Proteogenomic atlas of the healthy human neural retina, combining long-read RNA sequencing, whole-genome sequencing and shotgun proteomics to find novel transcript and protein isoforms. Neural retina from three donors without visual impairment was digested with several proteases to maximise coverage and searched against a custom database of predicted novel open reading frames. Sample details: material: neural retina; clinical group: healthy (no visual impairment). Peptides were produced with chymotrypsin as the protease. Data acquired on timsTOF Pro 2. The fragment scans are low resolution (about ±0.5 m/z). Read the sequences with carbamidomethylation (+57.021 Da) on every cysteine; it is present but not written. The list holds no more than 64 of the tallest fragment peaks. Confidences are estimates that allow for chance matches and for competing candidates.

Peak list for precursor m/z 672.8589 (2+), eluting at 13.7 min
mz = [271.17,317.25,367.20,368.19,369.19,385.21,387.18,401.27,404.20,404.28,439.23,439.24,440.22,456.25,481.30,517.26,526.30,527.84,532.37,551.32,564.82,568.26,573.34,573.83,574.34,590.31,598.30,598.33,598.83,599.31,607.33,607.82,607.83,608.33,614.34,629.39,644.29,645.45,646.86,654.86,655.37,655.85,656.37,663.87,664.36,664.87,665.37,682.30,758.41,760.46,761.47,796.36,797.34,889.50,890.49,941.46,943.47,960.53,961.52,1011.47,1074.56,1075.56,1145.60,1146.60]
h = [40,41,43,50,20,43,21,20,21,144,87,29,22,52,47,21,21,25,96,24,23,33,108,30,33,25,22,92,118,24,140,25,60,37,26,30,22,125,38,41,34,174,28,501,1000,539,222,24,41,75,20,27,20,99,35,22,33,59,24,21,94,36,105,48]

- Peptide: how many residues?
  Peptide length = 13 residues.

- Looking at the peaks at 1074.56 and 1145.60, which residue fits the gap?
  gap=71.04; residue=alanine (A); residue mass=71.04

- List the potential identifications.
  QAANAEDIKSGKL
Match confidence: near certain, 99%

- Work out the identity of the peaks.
  317.25 y3, 404.28 y4, 532.37 y5, 645.45 y6, 760.46 y7, 889.50 y8, 960.53 y9, 1074.56 y10, 1145.60 y11, 573.34 y11^2, 271.17 b3, 385.21 b4, 456.25 b5, 941.46 b9, 607.33 b12^2, 367.20 b4-H2O, 368.19 b4-NH3, 439.23 b5-NH3, 568.26 b6-NH3, 682.30 b7-H2O, 796.36 b8-NH3, 1011.47 b10-NH3, 598.33 b12-H2O^2, 663.87 precursor-H2O^2, 761.47 y7 13C, 890.49 y8 13C, 961.52 y9 13C, 1075.56 y10 13C, 1146.60 y11 13C

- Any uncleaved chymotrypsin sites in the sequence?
  No, none.

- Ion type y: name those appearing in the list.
  y3, y4, y5, y6, y7, y8, y9, y10 and y11.